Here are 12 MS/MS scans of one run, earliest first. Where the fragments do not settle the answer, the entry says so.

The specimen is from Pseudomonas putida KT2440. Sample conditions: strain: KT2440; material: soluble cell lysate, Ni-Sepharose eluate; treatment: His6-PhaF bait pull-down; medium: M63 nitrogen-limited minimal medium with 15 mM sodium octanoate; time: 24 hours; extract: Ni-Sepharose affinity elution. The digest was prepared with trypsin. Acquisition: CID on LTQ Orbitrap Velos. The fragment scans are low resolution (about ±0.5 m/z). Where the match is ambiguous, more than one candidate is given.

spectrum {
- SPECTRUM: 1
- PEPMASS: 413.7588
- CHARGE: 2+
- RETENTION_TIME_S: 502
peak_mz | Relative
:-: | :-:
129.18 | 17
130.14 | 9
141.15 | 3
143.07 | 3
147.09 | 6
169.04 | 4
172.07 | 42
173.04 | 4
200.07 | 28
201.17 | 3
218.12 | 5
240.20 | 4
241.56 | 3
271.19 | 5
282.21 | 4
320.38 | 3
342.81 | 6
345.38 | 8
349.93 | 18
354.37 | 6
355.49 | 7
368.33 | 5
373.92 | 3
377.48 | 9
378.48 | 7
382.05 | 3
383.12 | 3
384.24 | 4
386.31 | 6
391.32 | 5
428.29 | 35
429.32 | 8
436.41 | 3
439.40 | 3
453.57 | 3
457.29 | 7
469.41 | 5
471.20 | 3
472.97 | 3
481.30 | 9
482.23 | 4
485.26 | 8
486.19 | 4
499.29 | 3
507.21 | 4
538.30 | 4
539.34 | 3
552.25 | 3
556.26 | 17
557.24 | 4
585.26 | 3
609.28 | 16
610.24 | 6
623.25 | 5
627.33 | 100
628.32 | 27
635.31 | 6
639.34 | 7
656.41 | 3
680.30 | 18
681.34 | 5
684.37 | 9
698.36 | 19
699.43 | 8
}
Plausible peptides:
1. (cam)-AAAKPLAK	65%
Peak annotations:
ion	m/z
y1+	147.09
a2+	172.07
b2+ or y2-H2O+	200.07
y2+	218.12
b3+	271.19
y7++	349.93
y4+	428.29
y4+ isotope	429.32
y5+	556.26
y5+ isotope	557.24
b6+	609.28
y6+	627.33
y6+ isotope	628.32
b7+	680.30
y7+	698.36
y7+ isotope	699.43

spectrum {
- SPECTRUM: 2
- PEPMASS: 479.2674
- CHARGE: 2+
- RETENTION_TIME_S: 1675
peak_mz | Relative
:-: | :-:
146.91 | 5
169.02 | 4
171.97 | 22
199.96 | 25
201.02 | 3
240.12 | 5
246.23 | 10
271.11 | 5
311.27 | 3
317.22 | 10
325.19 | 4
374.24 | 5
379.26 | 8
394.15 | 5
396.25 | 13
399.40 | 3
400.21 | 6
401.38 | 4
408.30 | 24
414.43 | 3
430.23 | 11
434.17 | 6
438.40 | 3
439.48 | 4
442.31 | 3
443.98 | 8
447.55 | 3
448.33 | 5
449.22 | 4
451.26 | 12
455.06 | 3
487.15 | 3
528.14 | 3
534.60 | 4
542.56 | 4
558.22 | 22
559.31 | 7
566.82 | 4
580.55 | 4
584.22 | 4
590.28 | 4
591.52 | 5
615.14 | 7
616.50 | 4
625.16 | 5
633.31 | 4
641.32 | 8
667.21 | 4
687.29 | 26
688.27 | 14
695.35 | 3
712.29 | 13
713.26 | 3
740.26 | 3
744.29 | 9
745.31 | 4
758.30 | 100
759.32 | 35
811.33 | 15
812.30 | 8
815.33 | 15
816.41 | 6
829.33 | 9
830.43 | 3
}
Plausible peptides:
1. (cam)-AAAEQLAVK	65%
Peak annotations:
ion	m/z
y1+	146.91
a2+	171.97
b2+	199.96
y2+	246.23
b3+	271.11
y3+	317.22
b4+	400.21
y4+	430.23
b5+	528.14
y5+	558.22
y5+ isotope	559.31
b6+	641.32
y6+	687.29
y6+ isotope	688.27
b7-NH3+	695.35
b7+	712.29
b7+ isotope	713.26
y7-H2O+	740.26
y7+	758.30
y7+ isotope	759.32
b8+	811.33
y8+	829.33
y8+ isotope	830.43

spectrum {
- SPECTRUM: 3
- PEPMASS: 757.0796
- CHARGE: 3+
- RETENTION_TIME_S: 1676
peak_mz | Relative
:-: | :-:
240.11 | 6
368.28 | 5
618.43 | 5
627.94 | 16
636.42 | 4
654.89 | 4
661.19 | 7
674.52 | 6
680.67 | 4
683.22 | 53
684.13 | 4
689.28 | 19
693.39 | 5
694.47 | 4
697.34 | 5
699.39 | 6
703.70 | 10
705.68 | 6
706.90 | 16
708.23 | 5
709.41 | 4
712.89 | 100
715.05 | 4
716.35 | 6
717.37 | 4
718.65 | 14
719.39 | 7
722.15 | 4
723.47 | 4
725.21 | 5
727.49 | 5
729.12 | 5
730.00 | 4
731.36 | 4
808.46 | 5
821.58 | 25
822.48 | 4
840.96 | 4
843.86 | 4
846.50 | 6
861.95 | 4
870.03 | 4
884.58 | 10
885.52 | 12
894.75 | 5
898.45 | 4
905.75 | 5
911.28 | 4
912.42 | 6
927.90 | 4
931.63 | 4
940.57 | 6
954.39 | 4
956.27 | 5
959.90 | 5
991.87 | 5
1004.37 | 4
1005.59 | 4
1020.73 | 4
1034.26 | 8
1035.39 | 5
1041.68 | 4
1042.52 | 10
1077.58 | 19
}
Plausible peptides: no confident match

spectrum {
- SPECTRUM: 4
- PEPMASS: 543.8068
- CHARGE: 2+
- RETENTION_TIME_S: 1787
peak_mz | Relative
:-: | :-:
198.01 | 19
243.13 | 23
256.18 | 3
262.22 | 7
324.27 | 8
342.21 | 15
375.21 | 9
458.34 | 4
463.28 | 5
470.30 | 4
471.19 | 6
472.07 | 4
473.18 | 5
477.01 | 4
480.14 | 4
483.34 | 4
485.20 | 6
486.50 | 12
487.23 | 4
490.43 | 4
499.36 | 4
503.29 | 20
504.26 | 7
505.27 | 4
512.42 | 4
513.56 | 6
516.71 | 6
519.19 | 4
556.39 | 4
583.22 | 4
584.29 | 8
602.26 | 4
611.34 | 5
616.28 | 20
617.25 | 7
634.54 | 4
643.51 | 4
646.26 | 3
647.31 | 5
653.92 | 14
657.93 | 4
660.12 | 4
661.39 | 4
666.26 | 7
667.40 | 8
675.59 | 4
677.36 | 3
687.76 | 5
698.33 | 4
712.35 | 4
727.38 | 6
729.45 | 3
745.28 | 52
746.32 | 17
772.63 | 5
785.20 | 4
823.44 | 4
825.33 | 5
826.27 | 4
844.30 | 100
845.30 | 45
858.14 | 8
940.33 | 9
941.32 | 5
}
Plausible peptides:
1. (cam)-GKVEIQLDK	50%
2. GK(cam)VEIQLDK	20%
Peak annotations for the first candidate:
ion	m/z
b2+	243.13
y2+	262.22
b3-H2O+	324.27
b3+	342.21
y3+	375.21
b4+	471.19
y4-H2O+	485.20
y4+	503.29
y4+ isotope	504.26
b5+	584.29
y5+	616.28
y5+ isotope	617.25
b6+	712.35
y6-H2O+	727.38
y6+	745.28
y6+ isotope	746.32
y7+	844.30
y7+ isotope	845.30
b8+	940.33
b8+ isotope	941.32

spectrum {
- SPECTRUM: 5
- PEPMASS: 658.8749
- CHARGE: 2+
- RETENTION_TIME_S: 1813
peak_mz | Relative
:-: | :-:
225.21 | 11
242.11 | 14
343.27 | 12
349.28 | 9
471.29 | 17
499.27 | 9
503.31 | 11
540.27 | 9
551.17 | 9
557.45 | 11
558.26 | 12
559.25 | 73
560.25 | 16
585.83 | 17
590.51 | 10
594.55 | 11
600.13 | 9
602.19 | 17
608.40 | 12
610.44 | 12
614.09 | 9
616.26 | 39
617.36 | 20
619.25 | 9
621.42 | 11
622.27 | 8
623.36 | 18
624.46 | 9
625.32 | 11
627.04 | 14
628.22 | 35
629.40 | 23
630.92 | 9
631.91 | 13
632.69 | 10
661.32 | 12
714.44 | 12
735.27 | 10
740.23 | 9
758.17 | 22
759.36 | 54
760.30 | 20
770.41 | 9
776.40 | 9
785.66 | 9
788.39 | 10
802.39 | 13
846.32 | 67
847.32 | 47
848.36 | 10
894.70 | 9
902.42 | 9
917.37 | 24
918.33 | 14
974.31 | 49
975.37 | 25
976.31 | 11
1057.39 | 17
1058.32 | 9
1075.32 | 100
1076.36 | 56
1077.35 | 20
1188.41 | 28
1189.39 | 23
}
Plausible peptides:
1. KLTGASVTPISSR	99%
Molecular formula: C56H101N17O19
Peak annotations:
ion	m/z
b2+	242.11
b3+	343.27
y3+	349.28
b5+	471.29
b6-H2O+	540.27
b6+	558.26
y5+	559.25
y5+ isotope	560.25
b8-H2O+	740.23
b8+	758.17
y7+	759.36
y7+ isotope	760.30
y8+	846.32
y8+ isotope	847.32
y9+	917.37
y9+ isotope	918.33
y10+	974.31
y10+ isotope	975.37
y11-H2O+	1057.39
y11-H2O+ isotope	1058.32
y11+	1075.32
y11+ isotope	1076.36
y12+	1188.41
y12+ isotope	1189.39

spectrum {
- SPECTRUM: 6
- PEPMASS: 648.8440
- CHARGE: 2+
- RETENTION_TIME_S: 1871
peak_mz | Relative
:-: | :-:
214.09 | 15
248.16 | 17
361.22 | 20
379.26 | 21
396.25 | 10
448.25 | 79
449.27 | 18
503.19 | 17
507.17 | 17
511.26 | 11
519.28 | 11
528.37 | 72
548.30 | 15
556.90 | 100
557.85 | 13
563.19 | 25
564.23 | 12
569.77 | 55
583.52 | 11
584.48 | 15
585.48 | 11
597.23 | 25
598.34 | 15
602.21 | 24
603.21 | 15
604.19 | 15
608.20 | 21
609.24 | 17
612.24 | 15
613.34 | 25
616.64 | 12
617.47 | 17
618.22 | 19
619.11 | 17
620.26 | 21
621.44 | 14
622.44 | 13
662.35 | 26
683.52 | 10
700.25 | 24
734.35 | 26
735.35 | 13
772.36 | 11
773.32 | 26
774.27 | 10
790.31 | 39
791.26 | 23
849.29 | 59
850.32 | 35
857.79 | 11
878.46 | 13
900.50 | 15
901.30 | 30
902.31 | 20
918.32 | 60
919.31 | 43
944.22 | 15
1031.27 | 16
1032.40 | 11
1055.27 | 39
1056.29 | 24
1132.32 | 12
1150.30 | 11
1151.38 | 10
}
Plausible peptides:
1. (cam)-ALHQQVDSLTK	65%
2. ALH(cam)QQVDSLTK	10%
Peak annotations for the first candidate:
ion	m/z
a2+	214.09
y2+	248.16
y3+	361.22
b3+	379.26
y4+	448.25
y4+ isotope	449.27
b4+	507.17
y9++	528.37
y5+	563.19
y5+ isotope	564.23
b5-NH3+	618.22
y6+	662.35
b6+	734.35
b6+ isotope	735.35
y7-H2O+	772.36
y7-NH3+	773.32
y7-NH3+ isotope	774.27
y7+	790.31
y7+ isotope	791.26
b7+	849.29
b7+ isotope	850.32
y8+	918.32
y8+ isotope	919.31
y9+	1055.27
y9+ isotope	1056.29

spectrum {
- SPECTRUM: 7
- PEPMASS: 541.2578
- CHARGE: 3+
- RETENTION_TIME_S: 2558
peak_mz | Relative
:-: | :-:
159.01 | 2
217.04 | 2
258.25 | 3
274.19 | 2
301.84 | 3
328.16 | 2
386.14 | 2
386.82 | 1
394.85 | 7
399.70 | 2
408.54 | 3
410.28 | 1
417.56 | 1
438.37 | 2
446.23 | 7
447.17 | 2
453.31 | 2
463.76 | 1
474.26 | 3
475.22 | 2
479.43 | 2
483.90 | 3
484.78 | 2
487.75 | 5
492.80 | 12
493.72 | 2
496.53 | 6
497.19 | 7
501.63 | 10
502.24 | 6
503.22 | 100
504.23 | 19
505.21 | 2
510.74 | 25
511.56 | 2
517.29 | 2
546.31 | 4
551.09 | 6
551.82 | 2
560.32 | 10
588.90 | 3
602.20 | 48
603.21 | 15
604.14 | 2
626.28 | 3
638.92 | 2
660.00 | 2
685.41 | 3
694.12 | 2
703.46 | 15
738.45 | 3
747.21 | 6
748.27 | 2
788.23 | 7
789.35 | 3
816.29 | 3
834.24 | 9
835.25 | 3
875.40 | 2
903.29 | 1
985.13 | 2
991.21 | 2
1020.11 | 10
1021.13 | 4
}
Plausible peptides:
1. N(deam)TEKEGSSWVGGIEK	98%
Molecular formula: C69H108N18O27
Peak annotations:
ion	m/z
y7++	394.85
b8-H2O++	408.54
y8++	438.37
y4+	446.23
y4+ isotope	447.17
b4+	474.26
y5+	503.22
y5+ isotope	504.23
b9++	510.74
b10++	560.32
b11++	588.90
y6+	602.20
y12++	638.92
y13++	703.46
b14++	738.45
b7+	747.21
b7+ isotope	748.27
y7+	788.23
y7+ isotope	789.35
b8-H2O+	816.29
b8+	834.24
b8+ isotope	835.25
y8+	875.40

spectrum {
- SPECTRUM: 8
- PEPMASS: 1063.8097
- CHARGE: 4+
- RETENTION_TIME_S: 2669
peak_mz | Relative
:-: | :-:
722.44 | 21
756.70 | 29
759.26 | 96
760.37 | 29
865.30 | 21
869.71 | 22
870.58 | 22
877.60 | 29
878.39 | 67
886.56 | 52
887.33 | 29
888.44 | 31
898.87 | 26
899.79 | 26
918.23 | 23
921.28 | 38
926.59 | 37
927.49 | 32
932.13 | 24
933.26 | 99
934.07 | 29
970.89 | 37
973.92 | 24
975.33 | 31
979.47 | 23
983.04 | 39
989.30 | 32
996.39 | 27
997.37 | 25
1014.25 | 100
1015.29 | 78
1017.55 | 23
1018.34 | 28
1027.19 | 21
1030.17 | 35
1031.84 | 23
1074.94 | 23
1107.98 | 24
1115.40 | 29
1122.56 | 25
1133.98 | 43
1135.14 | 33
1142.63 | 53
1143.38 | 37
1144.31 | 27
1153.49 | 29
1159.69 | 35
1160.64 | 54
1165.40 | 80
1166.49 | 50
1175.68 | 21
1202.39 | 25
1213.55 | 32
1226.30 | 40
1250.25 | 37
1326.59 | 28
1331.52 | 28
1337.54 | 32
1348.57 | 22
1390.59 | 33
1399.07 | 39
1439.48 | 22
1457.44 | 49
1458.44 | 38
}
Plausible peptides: no peptide assigned

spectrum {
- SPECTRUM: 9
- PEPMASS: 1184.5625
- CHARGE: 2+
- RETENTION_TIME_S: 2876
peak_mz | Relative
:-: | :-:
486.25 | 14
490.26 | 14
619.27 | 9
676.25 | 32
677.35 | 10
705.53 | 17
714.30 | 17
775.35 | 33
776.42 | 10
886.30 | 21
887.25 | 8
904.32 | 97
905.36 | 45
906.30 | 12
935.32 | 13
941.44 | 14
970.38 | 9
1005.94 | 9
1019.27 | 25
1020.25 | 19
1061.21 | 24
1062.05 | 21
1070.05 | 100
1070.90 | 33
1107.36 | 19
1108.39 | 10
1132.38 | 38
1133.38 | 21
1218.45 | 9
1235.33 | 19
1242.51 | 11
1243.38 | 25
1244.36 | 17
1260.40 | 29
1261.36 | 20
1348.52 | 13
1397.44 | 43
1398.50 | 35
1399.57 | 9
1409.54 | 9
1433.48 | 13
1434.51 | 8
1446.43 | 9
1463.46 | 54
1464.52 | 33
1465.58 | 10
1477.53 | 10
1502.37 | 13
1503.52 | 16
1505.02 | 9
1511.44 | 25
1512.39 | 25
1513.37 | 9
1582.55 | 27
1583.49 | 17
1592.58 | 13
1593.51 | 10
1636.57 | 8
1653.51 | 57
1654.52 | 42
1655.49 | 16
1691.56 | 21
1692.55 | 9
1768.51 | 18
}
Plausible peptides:
1. IDKELDAANHQLDEVGEEVSR isolated at M+1	90%
Molecular formula: C98H159N29O39
Peak annotations:
ion	m/z
b4+	486.25
y4+	490.26
y5+	619.27
y6+	676.25
y6+ isotope	677.35
b6+	714.30
y7+	775.35
y7+ isotope	776.42
y8-H2O+	886.30
y8-H2O+ isotope	887.25
y8+	904.32
y8+ isotope	905.36
y17++	941.44
b9+	970.38
y18++	1005.94
y9+	1019.27
y9+ isotope	1020.25
y19++	1070.05
b10+	1107.36
b10+ isotope	1108.39
y10+	1132.38
y10+ isotope	1133.38
b11-NH3+	1218.45
b11+	1235.33
y11-H2O+	1242.51
y11-NH3+	1243.38
y11-NH3+ isotope	1244.36
y11+	1260.40
y11+ isotope	1261.36
b12+	1348.52
y12+	1397.44
y12+ isotope	1398.50
b13-NH3+	1446.43
b13+	1463.46
b13+ isotope	1464.52
y13+	1511.44
y13+ isotope	1512.39
y14+	1582.55
y14+ isotope	1583.49
b14+	1592.58
b14+ isotope	1593.51
y15-NH3+	1636.57
y15+	1653.51
y15+ isotope	1654.52
b15+	1691.56
b15+ isotope	1692.55
y16+	1768.51

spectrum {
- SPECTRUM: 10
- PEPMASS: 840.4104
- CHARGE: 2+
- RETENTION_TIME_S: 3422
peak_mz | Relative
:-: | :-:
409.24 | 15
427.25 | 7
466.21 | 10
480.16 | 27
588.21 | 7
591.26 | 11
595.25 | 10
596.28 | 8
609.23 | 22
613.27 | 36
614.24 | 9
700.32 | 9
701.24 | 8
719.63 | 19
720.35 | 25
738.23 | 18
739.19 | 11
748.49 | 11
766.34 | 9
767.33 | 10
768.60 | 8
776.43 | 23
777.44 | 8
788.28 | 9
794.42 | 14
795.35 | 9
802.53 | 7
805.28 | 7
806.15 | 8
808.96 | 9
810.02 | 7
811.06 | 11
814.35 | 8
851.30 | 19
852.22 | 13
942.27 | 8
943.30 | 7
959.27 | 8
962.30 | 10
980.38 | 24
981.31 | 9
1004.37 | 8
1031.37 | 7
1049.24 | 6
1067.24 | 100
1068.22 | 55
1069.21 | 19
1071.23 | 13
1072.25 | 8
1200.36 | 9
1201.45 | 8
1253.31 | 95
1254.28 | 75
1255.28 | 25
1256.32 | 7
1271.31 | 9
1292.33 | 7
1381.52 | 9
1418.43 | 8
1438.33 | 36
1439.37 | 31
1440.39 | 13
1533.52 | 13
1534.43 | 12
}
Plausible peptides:
1. (cam)-ALGKWSELEEAFDK	70%
Peak annotations:
ion	m/z
y3+ or b4-H2O+	409.24
b4+	427.25
y4+	480.16
y5-H2O+	591.26
b5-H2O+	595.25
y5+	609.23
b5+	613.27
b5+ isotope	614.24
b6+	700.32
y6+	738.23
y6+ isotope	739.19
b13++ or y13-H2O++	767.33
y13++	776.43
y7+	851.30
y7+ isotope	852.22
b8+	942.27
y8-H2O+	962.30
y8+	980.38
y8+ isotope	981.31
y9-H2O+	1049.24
y9+	1067.24
y9+ isotope	1068.22
b10+	1200.36
b10+ isotope	1201.45
y10+	1253.31
y10+ isotope	1254.28
y11+	1381.52
b12+	1418.43
y12+	1438.33
y12+ isotope	1439.37
b13+	1533.52
b13+ isotope	1534.43

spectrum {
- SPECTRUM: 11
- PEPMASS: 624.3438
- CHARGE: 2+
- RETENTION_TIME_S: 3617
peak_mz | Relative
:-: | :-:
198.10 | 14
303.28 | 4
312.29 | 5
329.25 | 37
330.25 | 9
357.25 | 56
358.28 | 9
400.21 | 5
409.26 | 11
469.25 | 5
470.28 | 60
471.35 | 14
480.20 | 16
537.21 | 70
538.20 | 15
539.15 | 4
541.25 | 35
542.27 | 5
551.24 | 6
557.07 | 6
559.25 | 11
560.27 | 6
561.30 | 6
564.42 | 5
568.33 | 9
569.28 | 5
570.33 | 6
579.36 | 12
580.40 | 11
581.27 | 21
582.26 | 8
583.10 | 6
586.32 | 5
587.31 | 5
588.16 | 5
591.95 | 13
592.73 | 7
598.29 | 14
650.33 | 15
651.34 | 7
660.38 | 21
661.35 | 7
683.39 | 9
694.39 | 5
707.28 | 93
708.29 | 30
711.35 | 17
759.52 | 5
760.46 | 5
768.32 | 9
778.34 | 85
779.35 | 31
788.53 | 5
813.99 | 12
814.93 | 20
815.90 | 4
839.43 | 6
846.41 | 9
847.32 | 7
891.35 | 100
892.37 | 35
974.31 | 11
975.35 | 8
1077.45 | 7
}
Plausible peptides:
1. (cam)-IWLAGIGAYAR	85%
Molecular formula: C59H90N16O14
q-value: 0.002
Peak annotations:
ion	m/z
a2+	329.25
b2+	357.25
b2+ isotope	358.28
y3+	409.26
b3+	470.28
b3+ isotope	471.35
y4+	480.20
y5+	537.21
y5+ isotope	538.20
b4+	541.25
b4+ isotope	542.27
a5+	570.33
b5+	598.29
y6+	650.33
y6+ isotope	651.34
a6+	683.39
y7+	707.28
y7+ isotope	708.29
b6+	711.35
b7+	768.32
y8+	778.34
y8+ isotope	779.35
b8+	839.43
y9+	891.35
y9+ isotope	892.37
y10+	1077.45

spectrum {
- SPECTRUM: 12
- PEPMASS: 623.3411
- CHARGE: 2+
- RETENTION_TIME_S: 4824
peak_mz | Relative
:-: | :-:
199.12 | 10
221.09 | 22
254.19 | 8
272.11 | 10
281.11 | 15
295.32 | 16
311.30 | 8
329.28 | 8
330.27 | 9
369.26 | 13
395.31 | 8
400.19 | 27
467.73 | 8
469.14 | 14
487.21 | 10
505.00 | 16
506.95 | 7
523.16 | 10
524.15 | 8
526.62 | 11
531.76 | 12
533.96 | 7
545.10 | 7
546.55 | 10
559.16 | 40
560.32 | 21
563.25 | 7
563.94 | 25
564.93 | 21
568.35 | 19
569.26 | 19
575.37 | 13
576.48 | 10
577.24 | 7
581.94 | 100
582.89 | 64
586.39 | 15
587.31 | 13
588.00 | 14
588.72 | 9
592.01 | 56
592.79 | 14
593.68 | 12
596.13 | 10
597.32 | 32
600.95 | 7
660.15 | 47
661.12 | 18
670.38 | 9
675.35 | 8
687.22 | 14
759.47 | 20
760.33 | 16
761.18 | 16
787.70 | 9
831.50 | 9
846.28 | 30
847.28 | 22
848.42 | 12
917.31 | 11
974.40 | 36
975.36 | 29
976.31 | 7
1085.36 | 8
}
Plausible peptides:
1. (cam)-LTGASVTPISSR	70%
Peak annotations:
ion	m/z
b2-H2O+	254.19
b2+	272.11
b3+	329.28
b4+	400.19
b5-H2O+	469.14
b5+	487.21
y5+	559.16
b6-H2O+	568.35
b6+	586.39
y6+	660.15
y6+ isotope	661.12
b7+	687.22
y7+	759.47
y8+	846.28
y9+	917.31
y10+	974.40